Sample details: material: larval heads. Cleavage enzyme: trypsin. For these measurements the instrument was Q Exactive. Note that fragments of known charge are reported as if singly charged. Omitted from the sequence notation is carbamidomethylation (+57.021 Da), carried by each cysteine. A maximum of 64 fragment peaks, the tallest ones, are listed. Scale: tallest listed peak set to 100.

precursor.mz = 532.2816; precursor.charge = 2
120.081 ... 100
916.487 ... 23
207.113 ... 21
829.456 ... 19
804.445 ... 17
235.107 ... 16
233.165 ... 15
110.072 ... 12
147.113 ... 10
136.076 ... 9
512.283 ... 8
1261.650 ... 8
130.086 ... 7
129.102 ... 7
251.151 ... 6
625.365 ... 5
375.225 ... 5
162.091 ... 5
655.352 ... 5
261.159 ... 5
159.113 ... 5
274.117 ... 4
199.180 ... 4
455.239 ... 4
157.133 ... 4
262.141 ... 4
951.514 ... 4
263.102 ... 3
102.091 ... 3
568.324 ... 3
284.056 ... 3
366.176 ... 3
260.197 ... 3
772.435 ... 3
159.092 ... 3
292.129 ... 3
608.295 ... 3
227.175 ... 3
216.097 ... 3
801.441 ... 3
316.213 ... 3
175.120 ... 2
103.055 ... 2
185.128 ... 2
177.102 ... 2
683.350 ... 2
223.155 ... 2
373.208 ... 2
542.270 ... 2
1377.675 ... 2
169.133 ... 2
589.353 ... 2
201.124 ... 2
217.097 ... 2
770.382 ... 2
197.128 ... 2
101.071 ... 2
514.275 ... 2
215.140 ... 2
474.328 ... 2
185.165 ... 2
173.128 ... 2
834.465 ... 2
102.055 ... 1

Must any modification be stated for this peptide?
No reportable modification.

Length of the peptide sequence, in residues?
Its length is 9 residues.

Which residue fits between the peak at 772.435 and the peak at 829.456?
They sit 57.021 apart, and that matches glycine (G) (residue mass 57.021).

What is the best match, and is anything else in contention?
FSGFLHLDK (confidence 99%)

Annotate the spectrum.
110.072 imm H; 120.081 imm F; 129.102 y1-H2O; 130.086 y1-NH3; 147.113 y1; 207.113 a2; 217.097 b2-H2O; 223.155 int LH-CO; 233.165 int FL-CO; 235.107 b2; 251.151 int LH; 261.159 int FL; 262.141 y2; 274.117 b3-H2O; 292.129 b3; 366.176 int HLD; 375.225 y3; 455.239 int GFLH; 512.283 y4; 625.365 y5; 772.435 y6; 829.456 y7; 916.487 y8

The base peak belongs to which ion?
Ion: imm F. m/z: 120.081. Corresponds to the immonium ion of phenylalanine.